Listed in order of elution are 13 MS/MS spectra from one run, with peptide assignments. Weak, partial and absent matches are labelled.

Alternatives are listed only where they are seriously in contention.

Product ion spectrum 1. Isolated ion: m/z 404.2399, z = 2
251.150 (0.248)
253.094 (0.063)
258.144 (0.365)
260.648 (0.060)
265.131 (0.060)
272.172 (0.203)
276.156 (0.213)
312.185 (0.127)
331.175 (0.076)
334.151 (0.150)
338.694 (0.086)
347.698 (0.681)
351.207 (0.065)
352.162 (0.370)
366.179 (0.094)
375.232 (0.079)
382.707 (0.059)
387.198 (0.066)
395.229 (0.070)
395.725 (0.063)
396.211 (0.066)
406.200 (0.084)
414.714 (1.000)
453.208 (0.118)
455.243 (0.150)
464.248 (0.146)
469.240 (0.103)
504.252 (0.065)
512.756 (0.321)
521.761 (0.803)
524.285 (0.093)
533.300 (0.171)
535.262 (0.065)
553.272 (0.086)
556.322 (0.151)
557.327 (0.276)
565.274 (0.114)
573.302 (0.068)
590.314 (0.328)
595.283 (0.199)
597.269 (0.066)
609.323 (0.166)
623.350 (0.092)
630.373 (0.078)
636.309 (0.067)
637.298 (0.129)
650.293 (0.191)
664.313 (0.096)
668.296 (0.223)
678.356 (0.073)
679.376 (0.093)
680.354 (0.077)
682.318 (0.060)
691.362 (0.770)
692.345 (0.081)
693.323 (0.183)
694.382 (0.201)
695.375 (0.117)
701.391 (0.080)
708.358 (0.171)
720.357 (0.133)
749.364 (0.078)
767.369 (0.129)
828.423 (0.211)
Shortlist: unassigned

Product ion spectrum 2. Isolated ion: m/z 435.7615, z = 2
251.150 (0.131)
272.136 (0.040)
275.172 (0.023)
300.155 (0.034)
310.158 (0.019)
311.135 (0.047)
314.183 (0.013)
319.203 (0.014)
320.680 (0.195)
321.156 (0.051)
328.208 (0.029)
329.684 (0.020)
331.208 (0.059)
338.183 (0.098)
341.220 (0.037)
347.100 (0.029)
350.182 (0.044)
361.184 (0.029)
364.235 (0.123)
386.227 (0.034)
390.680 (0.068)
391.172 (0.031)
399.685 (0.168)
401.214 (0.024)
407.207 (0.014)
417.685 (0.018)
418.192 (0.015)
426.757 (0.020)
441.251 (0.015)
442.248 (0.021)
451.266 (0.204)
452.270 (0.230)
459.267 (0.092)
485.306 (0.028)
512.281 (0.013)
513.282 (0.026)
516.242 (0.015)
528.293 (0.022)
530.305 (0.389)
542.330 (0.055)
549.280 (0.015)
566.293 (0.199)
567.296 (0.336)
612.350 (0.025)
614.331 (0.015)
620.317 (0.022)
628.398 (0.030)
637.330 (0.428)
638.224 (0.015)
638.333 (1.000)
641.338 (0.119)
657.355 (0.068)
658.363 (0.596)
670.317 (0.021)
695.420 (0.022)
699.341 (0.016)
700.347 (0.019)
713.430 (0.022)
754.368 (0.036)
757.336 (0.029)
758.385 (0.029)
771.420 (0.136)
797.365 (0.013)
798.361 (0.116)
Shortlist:
* VLQAQVGR (probable, 90%)
Chemical formula: C37H67N13O11 | Residues the ladder does not order: V6-R8
Fragment ions:
251.150 (0.131) <unknown>
272.136 (0.040) <unknown>
275.172 (0.023) <unknown>
300.155 (0.034) <unknown>
310.158 (0.019) <unknown>
311.135 (0.047) <unknown>
314.183 (0.013) <y3-NH3>
319.203 (0.014) <unknown>
320.680 (0.195) <unknown>
321.156 (0.051) <unknown>
328.208 (0.029) <unknown>
329.684 (0.020) <y6++>
331.208 (0.059) <y3>
338.183 (0.098) <unknown>
341.220 (0.037) <b3>
347.100 (0.029) <unknown>
350.182 (0.044) <unknown>
361.184 (0.029) <unknown>
364.235 (0.123) <unknown>
386.227 (0.034) <y7++>
390.680 (0.068) <unknown>
391.172 (0.031) <unknown>
399.685 (0.168) <unknown>
401.214 (0.024) <unknown>
407.207 (0.014) <unknown>
417.685 (0.018) <unknown>
418.192 (0.015) <unknown>
426.757 (0.020) <prec-H2O++>
441.251 (0.015) <unknown>
442.248 (0.021) <unknown>
451.266 (0.204) <unknown>
452.270 (0.230) <unknown>
459.267 (0.092) <y4>
485.306 (0.028) <unknown>
512.281 (0.013) <unknown>
513.282 (0.026) <y5-NH3>
516.242 (0.015) <unknown>
528.293 (0.022) <unknown>
530.305 (0.389) <y5>
542.330 (0.055) <unknown>
549.280 (0.015) <unknown>
566.293 (0.199) <unknown>
567.296 (0.336) <unknown>
612.350 (0.025) <unknown>
614.331 (0.015) <unknown>
620.317 (0.022) <unknown>
628.398 (0.030) <unknown>
637.330 (0.428) <unknown>
638.224 (0.015) <unknown>
638.333 (1.000) <unknown>
641.338 (0.119) <y6-NH3>
657.355 (0.068) <unknown>
658.363 (0.596) <y6>
670.317 (0.021) <unknown>
695.420 (0.022) <unknown>
699.341 (0.016) <unknown>
700.347 (0.019) <unknown>
713.430 (0.022) <unknown>
754.368 (0.036) <unknown>
757.336 (0.029) <unknown>
758.385 (0.029) <unknown>
771.420 (0.136) <unknown>
797.365 (0.013) <unknown>
798.361 (0.116) <unknown>
Another precursor seems to contribute: AC(cam)ADIYR, charge 2, m/z 434.70; its peaks: 338.183 (y2), 451.266 (y3), 566.293 (y4), 637.330 (y5), 797.365 (y6)

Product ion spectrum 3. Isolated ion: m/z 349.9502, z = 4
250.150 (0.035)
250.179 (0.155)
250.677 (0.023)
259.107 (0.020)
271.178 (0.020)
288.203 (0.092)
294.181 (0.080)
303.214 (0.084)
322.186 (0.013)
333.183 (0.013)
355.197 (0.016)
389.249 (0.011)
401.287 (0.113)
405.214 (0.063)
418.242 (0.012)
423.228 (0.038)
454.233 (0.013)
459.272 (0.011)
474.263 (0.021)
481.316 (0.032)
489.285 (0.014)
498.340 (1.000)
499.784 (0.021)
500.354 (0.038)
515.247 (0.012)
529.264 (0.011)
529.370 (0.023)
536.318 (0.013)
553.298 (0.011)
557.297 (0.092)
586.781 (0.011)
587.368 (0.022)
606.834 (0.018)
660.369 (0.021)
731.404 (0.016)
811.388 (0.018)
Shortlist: unknown

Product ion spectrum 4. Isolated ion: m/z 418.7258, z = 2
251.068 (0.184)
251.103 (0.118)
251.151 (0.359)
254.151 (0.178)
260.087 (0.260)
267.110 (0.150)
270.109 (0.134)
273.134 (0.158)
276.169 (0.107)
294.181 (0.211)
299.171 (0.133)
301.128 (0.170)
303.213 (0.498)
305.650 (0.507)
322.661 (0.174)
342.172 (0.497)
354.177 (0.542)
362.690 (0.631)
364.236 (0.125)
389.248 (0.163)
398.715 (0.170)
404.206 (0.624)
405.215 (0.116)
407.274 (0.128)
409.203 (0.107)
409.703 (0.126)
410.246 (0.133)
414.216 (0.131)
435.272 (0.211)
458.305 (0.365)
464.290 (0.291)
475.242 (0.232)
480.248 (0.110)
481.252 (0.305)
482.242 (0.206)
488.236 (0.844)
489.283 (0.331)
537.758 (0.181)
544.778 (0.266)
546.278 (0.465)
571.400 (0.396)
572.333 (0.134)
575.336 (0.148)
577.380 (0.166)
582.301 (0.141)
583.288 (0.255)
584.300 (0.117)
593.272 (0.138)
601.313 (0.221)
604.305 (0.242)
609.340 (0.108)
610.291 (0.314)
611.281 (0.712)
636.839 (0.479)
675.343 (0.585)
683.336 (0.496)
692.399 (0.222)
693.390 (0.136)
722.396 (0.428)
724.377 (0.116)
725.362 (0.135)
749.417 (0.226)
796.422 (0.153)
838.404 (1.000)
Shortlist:
* SGDIGLFK (favoured, 75%)
Fragment ions:
251.068 (0.184) <unknown>
251.103 (0.118) <unknown>
251.151 (0.359) <unknown>
254.151 (0.178) <unknown>
260.087 (0.260) <b3>
267.110 (0.150) <unknown>
270.109 (0.134) <unknown>
273.134 (0.158) <unknown>
276.169 (0.107) <y2-H2O>
294.181 (0.211) <y2>
299.171 (0.133) <unknown>
301.128 (0.170) <unknown>
303.213 (0.498) <unknown>
305.650 (0.507) <unknown>
322.661 (0.174) <unknown>
342.172 (0.497) <unknown>
354.177 (0.542) <unknown>
362.690 (0.631) <unknown>
364.236 (0.125) <unknown>
389.248 (0.163) <unknown>
398.715 (0.170) <unknown>
404.206 (0.624) <unknown>
405.215 (0.116) <unknown>
407.274 (0.128) <unknown>
409.203 (0.107) <unknown>
409.703 (0.126) <unknown>
410.246 (0.133) <unknown>
414.216 (0.131) <unknown>
435.272 (0.211) <unknown>
458.305 (0.365) <unknown>
464.290 (0.291) <y4>
475.242 (0.232) <unknown>
480.248 (0.110) <unknown>
481.252 (0.305) <unknown>
482.242 (0.206) <unknown>
488.236 (0.844) <unknown>
489.283 (0.331) <unknown>
537.758 (0.181) <unknown>
544.778 (0.266) <unknown>
546.278 (0.465) <unknown>
571.400 (0.396) <unknown>
572.333 (0.134) <unknown>
575.336 (0.148) <unknown>
577.380 (0.166) <y5>
582.301 (0.141) <unknown>
583.288 (0.255) <unknown>
584.300 (0.117) <unknown>
593.272 (0.138) <unknown>
601.313 (0.221) <unknown>
604.305 (0.242) <unknown>
609.340 (0.108) <unknown>
610.291 (0.314) <unknown>
611.281 (0.712) <unknown>
636.839 (0.479) <unknown>
675.343 (0.585) <unknown>
683.336 (0.496) <unknown>
692.399 (0.222) <y6>
693.390 (0.136) <unknown>
722.396 (0.428) <unknown>
724.377 (0.116) <unknown>
725.362 (0.135) <unknown>
749.417 (0.226) <y7>
796.422 (0.153) <unknown>
838.404 (1.000) <unknown>
Another precursor seems to contribute: GQGPDFDYLHAHYR, charge 4, m/z 419.69; its peaks: 475.242 (y3), 546.278 (y4), 683.336 (y5), 796.422 (y6)

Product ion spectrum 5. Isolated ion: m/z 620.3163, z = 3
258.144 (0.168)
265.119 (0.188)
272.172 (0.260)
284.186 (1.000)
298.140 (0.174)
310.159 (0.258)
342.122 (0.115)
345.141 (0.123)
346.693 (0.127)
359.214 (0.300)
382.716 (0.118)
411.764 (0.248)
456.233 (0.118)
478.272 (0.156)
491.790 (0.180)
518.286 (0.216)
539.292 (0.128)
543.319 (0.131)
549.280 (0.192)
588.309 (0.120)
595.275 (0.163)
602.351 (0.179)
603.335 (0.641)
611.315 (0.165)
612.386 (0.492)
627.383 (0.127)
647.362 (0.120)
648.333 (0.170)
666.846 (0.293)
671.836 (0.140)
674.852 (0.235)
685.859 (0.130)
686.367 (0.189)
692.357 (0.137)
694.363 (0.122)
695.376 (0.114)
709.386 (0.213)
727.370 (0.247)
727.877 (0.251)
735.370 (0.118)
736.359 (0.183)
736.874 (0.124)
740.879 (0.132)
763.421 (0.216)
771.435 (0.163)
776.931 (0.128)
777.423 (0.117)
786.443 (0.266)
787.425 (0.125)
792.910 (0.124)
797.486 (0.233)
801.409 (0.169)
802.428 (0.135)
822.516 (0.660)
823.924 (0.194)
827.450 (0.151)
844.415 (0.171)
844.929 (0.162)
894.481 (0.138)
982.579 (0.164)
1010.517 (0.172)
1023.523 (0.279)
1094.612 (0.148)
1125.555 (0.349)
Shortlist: unassigned

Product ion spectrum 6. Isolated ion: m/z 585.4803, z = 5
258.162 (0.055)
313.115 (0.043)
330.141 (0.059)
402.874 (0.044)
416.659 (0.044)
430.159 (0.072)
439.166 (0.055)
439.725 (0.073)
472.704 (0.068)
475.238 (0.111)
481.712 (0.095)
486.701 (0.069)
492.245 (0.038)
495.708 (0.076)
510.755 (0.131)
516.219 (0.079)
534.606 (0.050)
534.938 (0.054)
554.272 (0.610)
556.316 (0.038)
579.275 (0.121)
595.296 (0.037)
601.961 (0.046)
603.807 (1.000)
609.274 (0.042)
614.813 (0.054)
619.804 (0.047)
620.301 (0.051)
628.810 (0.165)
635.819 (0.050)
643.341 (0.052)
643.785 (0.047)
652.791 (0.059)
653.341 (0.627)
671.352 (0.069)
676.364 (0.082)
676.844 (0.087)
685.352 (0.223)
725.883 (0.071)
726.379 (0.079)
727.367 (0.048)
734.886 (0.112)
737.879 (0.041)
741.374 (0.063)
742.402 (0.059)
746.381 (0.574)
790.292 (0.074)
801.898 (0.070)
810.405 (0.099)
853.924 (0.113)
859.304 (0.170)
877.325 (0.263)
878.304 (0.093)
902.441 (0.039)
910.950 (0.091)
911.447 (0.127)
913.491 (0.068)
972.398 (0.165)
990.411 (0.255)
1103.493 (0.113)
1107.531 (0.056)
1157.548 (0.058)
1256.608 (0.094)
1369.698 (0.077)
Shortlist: no confident match

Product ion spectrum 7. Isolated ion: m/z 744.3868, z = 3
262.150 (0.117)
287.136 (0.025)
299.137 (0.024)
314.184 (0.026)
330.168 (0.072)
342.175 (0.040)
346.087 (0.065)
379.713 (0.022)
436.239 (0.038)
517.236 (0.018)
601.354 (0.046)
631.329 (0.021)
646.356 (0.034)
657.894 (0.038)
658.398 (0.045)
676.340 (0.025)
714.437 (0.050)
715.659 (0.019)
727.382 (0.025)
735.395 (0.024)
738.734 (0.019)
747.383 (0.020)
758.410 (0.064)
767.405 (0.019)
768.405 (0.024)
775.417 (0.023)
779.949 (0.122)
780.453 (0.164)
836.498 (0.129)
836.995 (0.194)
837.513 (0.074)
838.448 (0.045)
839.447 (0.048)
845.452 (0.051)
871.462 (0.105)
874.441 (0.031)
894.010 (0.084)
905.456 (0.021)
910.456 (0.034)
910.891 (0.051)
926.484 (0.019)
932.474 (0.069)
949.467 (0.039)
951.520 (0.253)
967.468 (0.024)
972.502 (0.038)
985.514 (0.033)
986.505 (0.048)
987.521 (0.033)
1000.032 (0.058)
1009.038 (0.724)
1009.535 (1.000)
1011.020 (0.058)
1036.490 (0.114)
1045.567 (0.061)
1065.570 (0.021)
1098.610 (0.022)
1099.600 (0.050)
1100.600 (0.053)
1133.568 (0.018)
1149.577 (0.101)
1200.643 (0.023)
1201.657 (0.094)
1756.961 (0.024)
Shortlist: unknown

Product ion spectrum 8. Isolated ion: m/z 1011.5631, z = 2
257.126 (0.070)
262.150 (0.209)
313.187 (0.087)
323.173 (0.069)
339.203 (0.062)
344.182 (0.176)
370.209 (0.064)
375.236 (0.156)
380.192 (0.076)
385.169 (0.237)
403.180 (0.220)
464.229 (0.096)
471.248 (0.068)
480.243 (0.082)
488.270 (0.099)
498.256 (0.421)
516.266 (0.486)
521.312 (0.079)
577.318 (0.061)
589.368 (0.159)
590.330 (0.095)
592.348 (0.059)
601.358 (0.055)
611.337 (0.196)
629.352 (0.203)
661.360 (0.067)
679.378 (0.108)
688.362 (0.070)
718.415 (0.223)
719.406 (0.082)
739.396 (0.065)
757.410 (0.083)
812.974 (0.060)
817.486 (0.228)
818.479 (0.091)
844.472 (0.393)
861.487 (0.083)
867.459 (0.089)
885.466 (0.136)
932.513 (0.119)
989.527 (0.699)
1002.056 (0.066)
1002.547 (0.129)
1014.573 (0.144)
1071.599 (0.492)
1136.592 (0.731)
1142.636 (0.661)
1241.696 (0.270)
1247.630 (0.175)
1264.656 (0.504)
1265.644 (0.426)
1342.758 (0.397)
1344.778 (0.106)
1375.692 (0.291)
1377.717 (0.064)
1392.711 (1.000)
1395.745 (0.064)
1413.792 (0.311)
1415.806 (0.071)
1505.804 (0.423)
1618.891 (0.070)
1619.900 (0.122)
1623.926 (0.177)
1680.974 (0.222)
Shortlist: unidentified
Part of the spectrum fits: GPSVGPIATVAGGLPAVISAMR, charge 2, m/z 1011.06; its peaks: 464.229 (y4), 679.378 (b8), 844.472 (y8), 1014.573 (y10), 1071.599 (y11), 1142.636 (y12), 1241.696 (y13), 1342.758 (y14), 1413.792 (y15), 1623.926 (y17)

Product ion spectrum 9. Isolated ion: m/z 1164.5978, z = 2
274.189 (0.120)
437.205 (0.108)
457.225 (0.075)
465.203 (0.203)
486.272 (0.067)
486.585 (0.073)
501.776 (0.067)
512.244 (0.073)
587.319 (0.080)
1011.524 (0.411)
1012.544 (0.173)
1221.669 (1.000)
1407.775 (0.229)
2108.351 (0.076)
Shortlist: not identified

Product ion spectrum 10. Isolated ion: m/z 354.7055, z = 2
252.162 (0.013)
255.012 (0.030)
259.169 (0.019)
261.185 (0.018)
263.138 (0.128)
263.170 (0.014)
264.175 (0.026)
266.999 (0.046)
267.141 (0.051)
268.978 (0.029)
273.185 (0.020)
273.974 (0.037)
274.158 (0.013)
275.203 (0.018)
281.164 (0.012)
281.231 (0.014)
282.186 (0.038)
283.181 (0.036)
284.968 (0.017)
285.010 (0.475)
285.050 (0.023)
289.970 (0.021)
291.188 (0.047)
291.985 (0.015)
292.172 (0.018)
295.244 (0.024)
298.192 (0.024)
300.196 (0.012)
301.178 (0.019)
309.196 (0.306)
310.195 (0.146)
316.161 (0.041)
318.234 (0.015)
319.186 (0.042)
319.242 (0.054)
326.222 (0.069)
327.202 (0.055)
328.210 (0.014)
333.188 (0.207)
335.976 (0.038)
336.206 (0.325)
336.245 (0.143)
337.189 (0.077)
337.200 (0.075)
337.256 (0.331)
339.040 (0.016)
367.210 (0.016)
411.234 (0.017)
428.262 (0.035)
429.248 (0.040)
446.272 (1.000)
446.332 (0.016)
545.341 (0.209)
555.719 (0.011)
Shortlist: no reliable match

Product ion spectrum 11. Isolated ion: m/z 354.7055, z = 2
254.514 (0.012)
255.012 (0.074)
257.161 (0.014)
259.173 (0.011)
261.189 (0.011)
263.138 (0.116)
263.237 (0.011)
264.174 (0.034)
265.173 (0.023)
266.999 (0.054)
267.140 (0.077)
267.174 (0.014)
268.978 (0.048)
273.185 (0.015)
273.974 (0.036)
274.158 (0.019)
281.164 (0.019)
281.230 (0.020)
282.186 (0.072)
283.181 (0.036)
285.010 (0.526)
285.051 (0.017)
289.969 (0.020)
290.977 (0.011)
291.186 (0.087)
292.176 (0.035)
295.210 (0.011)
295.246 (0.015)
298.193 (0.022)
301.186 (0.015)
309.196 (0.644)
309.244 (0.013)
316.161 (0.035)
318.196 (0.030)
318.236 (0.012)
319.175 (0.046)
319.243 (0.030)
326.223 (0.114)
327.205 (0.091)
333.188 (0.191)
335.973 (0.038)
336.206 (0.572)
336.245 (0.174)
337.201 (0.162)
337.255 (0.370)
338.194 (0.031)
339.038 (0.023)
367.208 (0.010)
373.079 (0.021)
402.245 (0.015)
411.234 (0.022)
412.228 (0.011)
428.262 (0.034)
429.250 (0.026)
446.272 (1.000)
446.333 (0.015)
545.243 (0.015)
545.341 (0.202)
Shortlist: unknown

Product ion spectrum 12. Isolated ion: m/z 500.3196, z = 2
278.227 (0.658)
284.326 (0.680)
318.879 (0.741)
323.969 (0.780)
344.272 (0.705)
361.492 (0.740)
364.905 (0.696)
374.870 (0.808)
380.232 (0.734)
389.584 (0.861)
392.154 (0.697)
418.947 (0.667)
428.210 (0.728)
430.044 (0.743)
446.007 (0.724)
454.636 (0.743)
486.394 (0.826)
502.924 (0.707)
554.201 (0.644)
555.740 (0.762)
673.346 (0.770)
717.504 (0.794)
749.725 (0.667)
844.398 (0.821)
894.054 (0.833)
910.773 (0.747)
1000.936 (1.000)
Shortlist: unidentified

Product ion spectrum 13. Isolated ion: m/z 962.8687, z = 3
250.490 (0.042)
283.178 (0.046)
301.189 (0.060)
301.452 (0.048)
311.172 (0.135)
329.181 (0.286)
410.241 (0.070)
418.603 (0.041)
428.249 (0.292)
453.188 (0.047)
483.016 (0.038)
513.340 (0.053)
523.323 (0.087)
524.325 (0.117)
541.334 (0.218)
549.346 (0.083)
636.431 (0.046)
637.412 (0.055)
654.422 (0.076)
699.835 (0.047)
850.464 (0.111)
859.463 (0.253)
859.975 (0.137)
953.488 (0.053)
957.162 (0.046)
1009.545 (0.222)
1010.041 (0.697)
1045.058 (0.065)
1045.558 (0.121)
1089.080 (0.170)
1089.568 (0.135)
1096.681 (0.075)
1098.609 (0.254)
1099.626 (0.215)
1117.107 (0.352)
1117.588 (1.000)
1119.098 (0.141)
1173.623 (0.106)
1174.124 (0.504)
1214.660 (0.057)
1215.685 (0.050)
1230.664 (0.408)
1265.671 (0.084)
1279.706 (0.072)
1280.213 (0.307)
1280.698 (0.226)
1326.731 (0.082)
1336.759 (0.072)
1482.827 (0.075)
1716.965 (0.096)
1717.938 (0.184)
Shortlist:
* NTIVLIGSAPGFPHGVIDPIEALSEIAR (favoured, 65%)
* NTIVIIGSAPGFPHGVIDPIEALSEIAR (outside chance, 25%)
These differ only by I and L, which have the same mass.
Fragment ions (best match):
250.490 (0.042) <unknown>
283.178 (0.046) <unknown>
301.189 (0.060) <a3>
301.452 (0.048) <unknown>
311.172 (0.135) <b3-H2O>
329.181 (0.286) <b3>
410.241 (0.070) <b4-H2O>
418.603 (0.041) <unknown>
428.249 (0.292) <b4>
453.188 (0.047) <unknown>
483.016 (0.038) <unknown>
513.340 (0.053) <a5>
523.323 (0.087) <b5-H2O>
524.325 (0.117) <unknown>
541.334 (0.218) <b5>
549.346 (0.083) <unknown>
636.431 (0.046) <unknown>
637.412 (0.055) <unknown>
654.422 (0.076) <b6>
699.835 (0.047) <unknown>
850.464 (0.111) <y16-NH3++>
859.463 (0.253) <unknown>
859.975 (0.137) <unknown>
953.488 (0.053) <unknown>
957.162 (0.046) <unknown>
1009.545 (0.222) <y19++>
1010.041 (0.697) <unknown>
1045.058 (0.065) <y20++>
1045.558 (0.121) <y20++ isotope>
1089.080 (0.170) <unknown>
1089.568 (0.135) <unknown>
1096.681 (0.075) <unknown>
1098.609 (0.254) <y10>
1099.626 (0.215) <unknown>
1117.107 (0.352) <unknown>
1117.588 (1.000) <unknown>
1119.098 (0.141) <unknown>
1173.623 (0.106) <y23++>
1174.124 (0.504) <unknown>
1214.660 (0.057) <unknown>
1215.685 (0.050) <unknown>
1230.664 (0.408) <unknown>
1265.671 (0.084) <unknown>
1279.706 (0.072) <y25++>
1280.213 (0.307) <unknown>
1280.698 (0.226) <unknown>
1326.731 (0.082) <y12>
1336.759 (0.072) <unknown>
1482.827 (0.075) <y14>
1716.965 (0.096) <unknown>
1717.938 (0.184) <unknown>

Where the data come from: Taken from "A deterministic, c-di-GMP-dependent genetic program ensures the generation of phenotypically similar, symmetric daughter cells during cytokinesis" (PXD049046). Sample origin: Myxococcus xanthus. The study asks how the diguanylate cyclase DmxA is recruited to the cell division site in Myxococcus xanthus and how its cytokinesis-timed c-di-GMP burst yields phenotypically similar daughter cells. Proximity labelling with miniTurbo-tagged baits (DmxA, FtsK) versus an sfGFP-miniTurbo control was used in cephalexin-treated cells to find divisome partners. Recorded for this sample: material: cells; treatment: biotin 100 µM and cephalexin 35 µg/ml; time: 4 h; medium: 1% CTT liquid medium; extract: streptavidin enrichment of biotinylated proteins, on-bead tryptic digest. The sample was digested using trypsin. Which instrument and fragmentation? Orbitrap Exploris 480 and HCD.